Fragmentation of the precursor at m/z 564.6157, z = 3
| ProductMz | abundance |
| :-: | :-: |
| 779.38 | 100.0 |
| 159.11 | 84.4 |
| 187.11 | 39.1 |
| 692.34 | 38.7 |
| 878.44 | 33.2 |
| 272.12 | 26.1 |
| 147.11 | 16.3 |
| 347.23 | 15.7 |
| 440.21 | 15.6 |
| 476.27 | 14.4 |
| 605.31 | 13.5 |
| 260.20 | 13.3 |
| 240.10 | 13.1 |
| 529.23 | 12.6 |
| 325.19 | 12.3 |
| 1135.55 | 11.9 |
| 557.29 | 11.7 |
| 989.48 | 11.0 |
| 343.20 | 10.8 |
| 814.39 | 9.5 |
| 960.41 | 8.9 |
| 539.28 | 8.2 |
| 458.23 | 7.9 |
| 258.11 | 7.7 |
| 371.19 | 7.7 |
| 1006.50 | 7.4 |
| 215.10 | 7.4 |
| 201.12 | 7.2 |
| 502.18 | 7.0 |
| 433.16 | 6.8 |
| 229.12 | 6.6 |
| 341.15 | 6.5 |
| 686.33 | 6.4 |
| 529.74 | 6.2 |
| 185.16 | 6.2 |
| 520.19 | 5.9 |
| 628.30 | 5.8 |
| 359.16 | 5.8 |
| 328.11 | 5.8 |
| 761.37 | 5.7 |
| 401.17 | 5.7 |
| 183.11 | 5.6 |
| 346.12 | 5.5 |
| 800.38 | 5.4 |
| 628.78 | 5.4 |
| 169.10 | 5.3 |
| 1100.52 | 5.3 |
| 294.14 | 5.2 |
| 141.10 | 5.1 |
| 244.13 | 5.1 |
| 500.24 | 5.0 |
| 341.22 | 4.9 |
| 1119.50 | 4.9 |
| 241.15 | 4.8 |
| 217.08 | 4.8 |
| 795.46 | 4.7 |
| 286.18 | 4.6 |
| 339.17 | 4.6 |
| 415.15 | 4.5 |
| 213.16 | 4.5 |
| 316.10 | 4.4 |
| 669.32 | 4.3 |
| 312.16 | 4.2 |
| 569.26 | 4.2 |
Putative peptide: SVVDGVEQVSSEESIK [very high]
Chemical formula: C70H118N18O30
Share of listed intensity explained: 73%
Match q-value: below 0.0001
Stretches of unproven order: S1-V2, D4-G5
Peak identities: [(147.11, "y1"), (159.11, "a2"), (169.10, "b2-H2O"), (183.11, "int(SI-H2O)"), (187.11, "b2"), (201.12, "int(SI)"), (215.10, "int(VD)"), (217.08, "int(SE)"), (229.12, "int(VE)"), (260.20, "y2"), (272.12, "int(VDG)"), (286.18, "b3"), (328.11, "int(SEE-H2O)"), (346.12, "int(SEE)"), (347.23, "y3"), (371.19, "int(VVDG)"), (401.17, "int(DGVE)"), (433.16, "int(SSEE)"), (440.21, "b5-H2O"), (458.23, "b5"), (476.27, "y4"), (557.29, "b6"), (605.31, "y5"), (686.33, "b7"), (692.34, "y6"), (761.37, "y7-H2O"), (779.38, "y7"), (814.39, "b8"), (878.44, "y8"), (989.48, "y9-NH3"), (1006.50, "y9"), (1135.55, "y10")]

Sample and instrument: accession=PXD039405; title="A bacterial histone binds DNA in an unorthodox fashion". Recorded for this sample: organism: Bdellovibrio bacteriovorus; material: cells; extract: whole cell extract; method: Q Exactive, HCD, 120 min gradient. Proteins were digested with trypsin. Fragmentation was carried out by HCD.